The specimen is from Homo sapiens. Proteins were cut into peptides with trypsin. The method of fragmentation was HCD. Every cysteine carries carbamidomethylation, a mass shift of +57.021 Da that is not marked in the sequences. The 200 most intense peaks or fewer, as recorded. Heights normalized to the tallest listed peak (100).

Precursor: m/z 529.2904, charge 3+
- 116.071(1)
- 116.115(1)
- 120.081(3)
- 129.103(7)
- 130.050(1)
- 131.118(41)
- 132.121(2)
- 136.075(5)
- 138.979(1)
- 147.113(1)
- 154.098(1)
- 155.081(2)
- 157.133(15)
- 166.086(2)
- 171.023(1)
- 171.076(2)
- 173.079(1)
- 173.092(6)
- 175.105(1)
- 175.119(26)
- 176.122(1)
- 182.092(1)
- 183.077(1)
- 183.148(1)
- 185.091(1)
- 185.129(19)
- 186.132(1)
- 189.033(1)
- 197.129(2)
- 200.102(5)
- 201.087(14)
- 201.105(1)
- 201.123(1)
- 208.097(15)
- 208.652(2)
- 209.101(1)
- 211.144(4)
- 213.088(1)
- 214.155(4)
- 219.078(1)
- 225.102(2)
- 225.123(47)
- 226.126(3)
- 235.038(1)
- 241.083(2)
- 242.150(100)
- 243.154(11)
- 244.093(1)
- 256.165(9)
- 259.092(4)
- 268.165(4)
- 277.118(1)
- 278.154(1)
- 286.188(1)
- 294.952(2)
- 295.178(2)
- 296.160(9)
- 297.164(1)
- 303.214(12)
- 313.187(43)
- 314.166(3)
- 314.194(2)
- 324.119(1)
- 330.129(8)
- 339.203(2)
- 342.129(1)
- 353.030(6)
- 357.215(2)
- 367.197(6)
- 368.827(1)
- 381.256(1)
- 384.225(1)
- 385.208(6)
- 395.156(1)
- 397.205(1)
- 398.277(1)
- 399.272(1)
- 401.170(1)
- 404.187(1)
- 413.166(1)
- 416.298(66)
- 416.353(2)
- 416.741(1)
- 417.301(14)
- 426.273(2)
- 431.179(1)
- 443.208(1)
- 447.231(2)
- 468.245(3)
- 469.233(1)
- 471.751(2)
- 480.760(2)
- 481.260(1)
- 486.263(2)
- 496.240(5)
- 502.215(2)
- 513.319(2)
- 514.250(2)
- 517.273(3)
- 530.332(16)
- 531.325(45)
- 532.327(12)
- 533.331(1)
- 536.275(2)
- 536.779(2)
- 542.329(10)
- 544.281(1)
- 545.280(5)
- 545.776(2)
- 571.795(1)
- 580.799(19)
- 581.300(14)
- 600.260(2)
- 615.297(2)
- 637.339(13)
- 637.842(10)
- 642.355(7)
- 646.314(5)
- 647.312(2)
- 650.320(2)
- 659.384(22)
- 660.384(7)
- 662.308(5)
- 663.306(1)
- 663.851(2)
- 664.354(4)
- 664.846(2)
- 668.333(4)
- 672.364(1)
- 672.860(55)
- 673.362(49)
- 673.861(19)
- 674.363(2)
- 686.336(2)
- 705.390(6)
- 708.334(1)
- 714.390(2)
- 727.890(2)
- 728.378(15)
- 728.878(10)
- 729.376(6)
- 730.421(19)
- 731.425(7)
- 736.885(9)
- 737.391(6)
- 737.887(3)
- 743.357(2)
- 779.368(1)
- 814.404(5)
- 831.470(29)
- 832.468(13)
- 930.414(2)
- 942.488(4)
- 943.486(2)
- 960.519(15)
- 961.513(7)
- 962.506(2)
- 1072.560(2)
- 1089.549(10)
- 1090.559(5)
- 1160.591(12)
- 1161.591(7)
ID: IQALAEETAQN(deam)LKR (prob. 0.99)
Chemical formula: C67H116N20O24; Share of listed intensity explained: 78%; Backbone bonds with an ion: 13 of 13; Neutral mass: 1584.849 Da; Order taken from the database: none
Peak labels:
155.081 internal TA-H2O
157.133 internal AL-CO
173.092 internal TA
175.119 y1
176.122 y1 isotope
183.077 internal AE-H2O
185.129 internal AL
186.132 internal AL isotope
200.102 internal QA
201.087 internal AE
201.105 internal QA isotope
208.652 y3²⁺
214.155 a2
225.123 b2-NH3
226.126 b2-NH3 isotope
241.083 internal EE-H2O
242.150 b2
243.154 b2 isotope
244.093 internal QN(deam)
256.165 internal ALA
259.092 internal EE
286.188 y2-NH3
295.178 b3-H2O
296.160 b3-NH3
297.164 b3-NH3 isotope
303.214 y2
313.187 b3
330.129 internal AEE
357.215 internal N(deam)LK
384.225 internal QALA
385.208 internal ALAE
398.277 a4
399.272 y3-NH3
416.298 y3
417.301 y3 isotope
426.273 b4
431.179 internal AEET
471.751 y8-H2O²⁺
480.760 y8²⁺
481.260 y8²⁺ isotope
531.325 y4
532.327 y4 isotope
533.331 y4 2nd isotope
536.275 y9-H2O²⁺
536.779 y9-H2O²⁺ isotope
545.280 y9²⁺
571.795 y10-H2O²⁺
580.799 y10²⁺
581.300 y10²⁺ isotope
637.339 y11²⁺
637.842 y11²⁺ isotope
642.355 y5-NH3
659.384 y5
660.384 y5 isotope
663.851 y12-H2O²⁺
672.860 y12²⁺
673.362 y12²⁺ isotope
673.861 y12²⁺ 2nd isotope
674.363 y12²⁺ 3rd isotope
727.890 y13-H2O²⁺
728.378 y13-NH3²⁺
728.878 y13-NH3²⁺ isotope
729.376 y13-NH3²⁺ 2nd isotope
730.421 y6
731.425 y6 isotope
736.885 y13²⁺
737.391 y13²⁺ isotope
737.887 y13²⁺ 2nd isotope
831.470 y7
832.468 y7 isotope
960.519 y8
1089.549 y9
1090.559 y9 isotope
1160.591 y10
1161.591 y10 isotope